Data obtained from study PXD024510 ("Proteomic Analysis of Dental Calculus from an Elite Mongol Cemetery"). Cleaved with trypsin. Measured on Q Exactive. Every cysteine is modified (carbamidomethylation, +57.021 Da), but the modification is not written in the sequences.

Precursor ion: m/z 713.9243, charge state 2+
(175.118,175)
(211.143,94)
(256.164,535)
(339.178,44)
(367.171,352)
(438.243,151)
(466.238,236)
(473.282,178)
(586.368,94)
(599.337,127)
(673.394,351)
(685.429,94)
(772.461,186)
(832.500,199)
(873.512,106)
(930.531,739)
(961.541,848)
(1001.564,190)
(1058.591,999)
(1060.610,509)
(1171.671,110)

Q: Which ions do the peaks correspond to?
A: 175.118 y1 +R; 673.394 y6; 772.461 y7 +V; 873.512 y8 +T; 930.531 y9 +G; 1001.564 y10 +A; 1058.591 y11 +G; 1171.671 y12 +L; 256.164 b3 +VGV

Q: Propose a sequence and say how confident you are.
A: VGVLGAGTVGTQVIR
Posterior probability: 99%

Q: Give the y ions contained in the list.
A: y1, y6, y7, y8, y9, y10, y11 and y12.